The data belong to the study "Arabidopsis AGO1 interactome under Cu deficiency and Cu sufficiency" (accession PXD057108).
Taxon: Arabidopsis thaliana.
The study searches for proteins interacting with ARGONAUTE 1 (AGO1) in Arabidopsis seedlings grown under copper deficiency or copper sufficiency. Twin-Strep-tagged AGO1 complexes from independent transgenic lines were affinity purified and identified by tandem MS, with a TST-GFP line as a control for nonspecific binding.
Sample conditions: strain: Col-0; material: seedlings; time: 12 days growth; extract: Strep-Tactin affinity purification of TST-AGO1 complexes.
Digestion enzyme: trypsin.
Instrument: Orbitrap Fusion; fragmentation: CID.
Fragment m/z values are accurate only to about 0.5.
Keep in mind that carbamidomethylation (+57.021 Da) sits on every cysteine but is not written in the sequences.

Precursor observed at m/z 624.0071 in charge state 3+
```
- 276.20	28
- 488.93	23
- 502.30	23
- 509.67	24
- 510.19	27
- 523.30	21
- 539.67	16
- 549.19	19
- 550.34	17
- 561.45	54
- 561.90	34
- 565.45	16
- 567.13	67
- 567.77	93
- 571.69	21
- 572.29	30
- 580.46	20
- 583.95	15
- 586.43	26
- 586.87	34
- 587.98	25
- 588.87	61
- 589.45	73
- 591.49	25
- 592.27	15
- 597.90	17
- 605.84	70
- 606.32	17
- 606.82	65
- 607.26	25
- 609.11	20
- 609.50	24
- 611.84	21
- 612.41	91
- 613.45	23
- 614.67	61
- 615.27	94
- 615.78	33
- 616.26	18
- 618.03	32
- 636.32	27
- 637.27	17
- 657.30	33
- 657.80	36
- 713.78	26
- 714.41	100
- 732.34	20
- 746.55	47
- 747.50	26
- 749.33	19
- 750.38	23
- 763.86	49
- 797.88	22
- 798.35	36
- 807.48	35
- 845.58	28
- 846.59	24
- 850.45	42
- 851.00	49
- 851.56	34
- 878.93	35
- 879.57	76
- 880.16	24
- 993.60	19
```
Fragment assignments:
mz,ion
276.20,y2 +TR
549.19,y5 +SGE
636.32,y6 +S
749.33,y7 +L
488.93,y9++ +VK
657.80,y12++ +AHE
713.78,y13++ +I
763.86,y14++ +V
850.45,y16++ +SS
878.93,y17++ +G
993.60,b10
561.45,b11++ +K
732.34,y7-NH3
797.88,b16++ or y15-H2O++
Candidate: IGSSVIAHEVKLSSGETR 99%
PTMs: none; Theoretical neutral mass: 1868.9956 Da; Mass error: +2.1 ppm; Explained intensity: 18%; Backbone bonds with an ion: 11 of 17; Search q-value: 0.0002; Neutral mass: 1868.999 Da; Residues the ladder does not order: A7-E9, S14-E16, T17-R18